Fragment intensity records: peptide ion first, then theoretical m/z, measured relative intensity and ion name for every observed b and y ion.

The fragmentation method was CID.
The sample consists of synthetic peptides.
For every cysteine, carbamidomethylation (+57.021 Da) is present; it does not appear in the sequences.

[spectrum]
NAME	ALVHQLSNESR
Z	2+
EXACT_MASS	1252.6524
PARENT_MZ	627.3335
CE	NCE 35
M/Z	Relative	assignment
185.128	0.020	b2
262.151	0.140	y2
284.197	0.020	b3
353.180	0.010	y6++
391.194	0.050	y3
421.256	0.130	b4
485.739	1.000	y8++
496.762	0.010	b9++
505.237	0.110	y4
535.273	0.420	y9++
540.278	0.040	b10++
549.314	0.250	b5
592.269	0.500	y5
662.398	0.180	b6
705.353	0.460	y6
749.430	0.050	b7
833.411	0.550	y7
863.473	0.030	b8
970.470	0.330	y8
992.516	0.210	b9
1069.538	0.060	y9
1079.548	0.050	b10

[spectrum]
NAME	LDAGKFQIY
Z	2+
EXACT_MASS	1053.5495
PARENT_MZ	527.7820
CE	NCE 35
M/Z	Relative	assignment
182.081	0.390	y1
229.118	0.350	b2
295.165	0.190	y2
300.155	0.080	b3
357.177	0.030	b4
380.703	0.090	b7++
413.727	0.080	y7++
423.224	0.270	y3
437.245	0.570	b8++
471.240	0.020	y8++
485.272	0.100	b5
570.292	0.060	y4
632.340	0.030	b6
698.387	0.030	y5
755.409	0.210	y6
760.399	0.430	b7
826.446	0.680	y7
873.483	1.000	b8
941.473	0.080	y8

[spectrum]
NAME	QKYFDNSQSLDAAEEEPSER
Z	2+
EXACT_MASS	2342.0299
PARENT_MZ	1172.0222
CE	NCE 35
M/Z	Relative	assignment
391.194	0.010	y3
420.224	0.030	b3
488.246	0.580	y4
617.289	0.290	y5
666.799	0.140	y12++
682.320	0.080	b5
746.332	0.250	y6
831.366	0.020	y15++
875.374	0.300	y7
946.411	0.280	y8
962.414	0.030	y17++
976.929	0.030	b17++
1011.453	0.030	b8
1017.448	1.000	y9
1020.445	0.010	b18++
1043.945	0.080	y18++
1098.485	0.020	b9
1107.993	0.010	y19++
1132.475	0.360	y10
1211.569	0.040	b10
1245.559	0.100	y11
1326.596	0.160	b11
1332.591	0.260	y12
1397.633	0.030	b12
1460.650	0.050	y13
1468.670	0.040	b13
1547.682	0.130	y14
1597.713	0.040	b14
1661.725	0.640	y15
1726.755	0.040	b15
1776.752	0.070	y16
1855.798	0.070	b16
1923.820	0.050	y17

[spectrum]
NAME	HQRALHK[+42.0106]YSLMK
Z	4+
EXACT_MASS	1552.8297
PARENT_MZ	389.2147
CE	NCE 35
M/Z	Relative	assignment
147.113	0.240	y1
211.617	0.030	b3++
239.638	0.150	y4++
247.135	0.020	b4++
248.474	0.130	b6+++
266.125	0.020	b2
278.153	0.160	y2
303.677	0.070	b5++
305.175	0.320	b7+++
316.837	0.010	y7+++
321.170	0.030	y5++
354.532	0.030	y8+++
359.530	0.250	b8+++
372.207	1.000	b6++
378.211	0.070	y9+++
406.223	0.530	y6++
422.226	0.020	b3
426.235	0.050	b10+++
430.245	0.020	y10+++
457.259	0.520	b7++
469.915	0.110	b11+++
472.931	0.290	y11+++
474.752	0.030	y7++
478.269	0.680	y4
493.263	0.020	b4
531.294	0.020	y8++
538.791	0.160	b8++
566.813	0.040	y9++
582.307	0.360	b9++
606.347	0.080	b5
638.849	0.330	b10++
641.333	0.270	y5
644.863	0.010	y10++
743.406	0.020	b6
811.438	0.040	y6

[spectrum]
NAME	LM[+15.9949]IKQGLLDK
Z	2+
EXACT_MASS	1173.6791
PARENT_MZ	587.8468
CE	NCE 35
M/Z	Relative	assignment
261.127	0.130	b2
262.140	0.600	y2
315.686	0.010	b5++
344.197	0.060	b6++
374.211	0.070	b3
375.224	0.410	y3
400.739	0.020	b7++
457.281	0.070	b8++
488.308	0.120	y4
502.306	0.310	b4
514.794	0.080	b9++
531.305	0.130	y9++
545.329	0.740	y5
630.364	0.130	b5
673.388	0.390	y6
687.386	0.140	b6
800.470	0.550	b7
801.483	0.150	y7
913.554	0.630	b8
914.567	0.210	y8
1028.581	1.000	b9

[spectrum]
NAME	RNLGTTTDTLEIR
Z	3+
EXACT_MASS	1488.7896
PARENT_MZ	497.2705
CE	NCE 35
M/Z	Relative	assignment
288.203	0.231	y2
316.192	0.154	y5++
372.704	0.154	b7++
373.706	0.077	y6++
417.246	1.000	y3
424.230	0.154	y7++
430.217	0.461	b8++
474.753	0.154	y8++
480.741	0.923	b9++
530.330	0.461	y4
537.283	0.769	b10++
542.305	0.154	b5
601.804	0.231	b11++
631.377	0.769	y5
643.352	0.231	b6
658.346	0.154	b12++
744.400	0.231	b7
746.404	0.308	y6
847.452	0.077	y7

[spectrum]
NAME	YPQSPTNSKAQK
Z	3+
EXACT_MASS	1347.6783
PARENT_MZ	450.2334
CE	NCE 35
M/Z	Relative	assignment
147.113	0.043	y1
261.123	0.143	b2
281.171	0.043	y5++
338.193	0.086	y6++
388.717	0.043	y7++
389.182	0.043	b3
437.243	0.157	y8++
474.303	0.071	y4
476.214	0.043	b4
480.759	0.357	y9++
502.246	0.071	b9++
544.788	0.571	y10++
561.336	0.157	y5
573.267	0.043	b5
593.315	1.000	y11++
601.794	0.043	b11++
674.314	0.043	b6
675.378	0.071	y6
788.357	0.014	b7
873.479	0.029	y8
960.511	0.014	y9

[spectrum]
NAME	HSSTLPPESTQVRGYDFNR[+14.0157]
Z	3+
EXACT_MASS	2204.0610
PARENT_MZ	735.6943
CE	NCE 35
M/Z	Relative	assignment
225.098	0.040	b2
450.246	0.130	y3
526.262	0.120	b5
635.320	0.020	y10++
678.836	0.060	y11++
720.367	0.060	b7
791.884	0.010	y13++
840.410	1.000	y14++
849.410	0.020	b8
878.418	0.100	b16++
896.952	0.100	y15++
947.476	0.180	y16++
990.992	0.650	y17++
1034.508	0.380	y18++
1040.527	0.040	y8